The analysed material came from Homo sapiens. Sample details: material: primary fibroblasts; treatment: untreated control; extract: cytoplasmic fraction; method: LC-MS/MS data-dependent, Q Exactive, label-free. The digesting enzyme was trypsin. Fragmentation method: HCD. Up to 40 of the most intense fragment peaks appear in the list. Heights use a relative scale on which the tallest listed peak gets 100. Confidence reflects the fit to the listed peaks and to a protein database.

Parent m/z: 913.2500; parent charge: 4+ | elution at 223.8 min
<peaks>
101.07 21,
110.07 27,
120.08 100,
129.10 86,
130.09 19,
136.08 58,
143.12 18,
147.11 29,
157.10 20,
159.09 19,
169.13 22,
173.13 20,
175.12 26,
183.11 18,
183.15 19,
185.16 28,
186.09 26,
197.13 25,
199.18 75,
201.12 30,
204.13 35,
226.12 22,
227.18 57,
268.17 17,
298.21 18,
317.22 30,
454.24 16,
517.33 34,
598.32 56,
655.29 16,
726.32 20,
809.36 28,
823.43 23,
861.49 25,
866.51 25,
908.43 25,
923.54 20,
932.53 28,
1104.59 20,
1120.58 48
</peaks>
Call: LIAPVAEEEATVPNNKITVVGVGQVGMAC[Carbamidomethyl]AISILGK isolated at M+1
Probability correct: 85%
Competing matches: other (15%)
Modifications: carbamidomethylation on C29
Share of listed intensity explained: 44%
Precursor neutral mass: 3648.971 Da (M+1 peak)
Peak identities: 101.07 = Imm-Q; 129.10 = y1-H2O; 130.09 = y1-NH3; 147.11 = y1; 199.18 = a2; 204.13 = y2; 227.18 = b2; 268.17 = int APV; 298.21 = b3; 317.22 = y3; 454.24 = int PNNK; 517.33 = y5; 655.29 = int PVAEEE; 861.49 = y8; 932.53 = y9; 1120.58 = y11